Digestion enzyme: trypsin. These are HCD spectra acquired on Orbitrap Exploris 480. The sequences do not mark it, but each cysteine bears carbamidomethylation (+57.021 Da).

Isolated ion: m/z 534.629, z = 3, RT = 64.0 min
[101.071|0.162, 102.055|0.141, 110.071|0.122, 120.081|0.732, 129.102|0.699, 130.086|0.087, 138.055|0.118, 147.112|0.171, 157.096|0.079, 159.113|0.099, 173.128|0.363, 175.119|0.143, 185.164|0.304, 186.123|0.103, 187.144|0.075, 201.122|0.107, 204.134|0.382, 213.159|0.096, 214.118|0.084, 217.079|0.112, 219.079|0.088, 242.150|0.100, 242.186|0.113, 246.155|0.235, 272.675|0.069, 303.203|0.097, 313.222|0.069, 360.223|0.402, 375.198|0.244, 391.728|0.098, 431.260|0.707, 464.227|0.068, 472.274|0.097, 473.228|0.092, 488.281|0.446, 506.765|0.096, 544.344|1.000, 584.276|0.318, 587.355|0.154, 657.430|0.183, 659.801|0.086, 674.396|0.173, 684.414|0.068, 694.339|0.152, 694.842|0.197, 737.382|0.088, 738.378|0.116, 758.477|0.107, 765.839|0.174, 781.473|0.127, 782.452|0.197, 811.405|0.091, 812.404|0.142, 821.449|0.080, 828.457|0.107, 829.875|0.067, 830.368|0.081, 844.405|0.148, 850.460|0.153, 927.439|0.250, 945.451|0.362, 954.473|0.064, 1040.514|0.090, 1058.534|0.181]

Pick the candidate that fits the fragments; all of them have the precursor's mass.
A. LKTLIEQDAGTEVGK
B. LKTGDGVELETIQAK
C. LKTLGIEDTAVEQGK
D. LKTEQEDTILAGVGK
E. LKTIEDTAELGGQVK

Option D. Per candidate, the matched b and y ions number 4 for A, 2 for B, 3 for C, 15 for D and 4 for E.

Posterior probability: 99%
Matched peaks: imm(Q) at 101.071 | imm(E) at 102.055 | y1-H2O at 129.102 | y1-NH3 at 130.086 | y1 at 147.112 | y2-H2O at 186.123 | y2 at 204.134 | int(GVG) at 214.118 | int(LAG) at 242.150 | b2 at 242.186 | y6(2+) at 272.675 | y3 at 303.203 | y4 at 360.223 | y5 at 431.260 | b8-H2O(2+) at 464.227 | b4 at 472.274 | b8(2+) at 473.228 | y6 at 544.344 | y7 at 657.430 | y8 at 758.477 | b7 at 844.405 | b8-H2O at 927.439 | b8 at 945.451 | b9-H2O at 1040.514 | b9 at 1058.534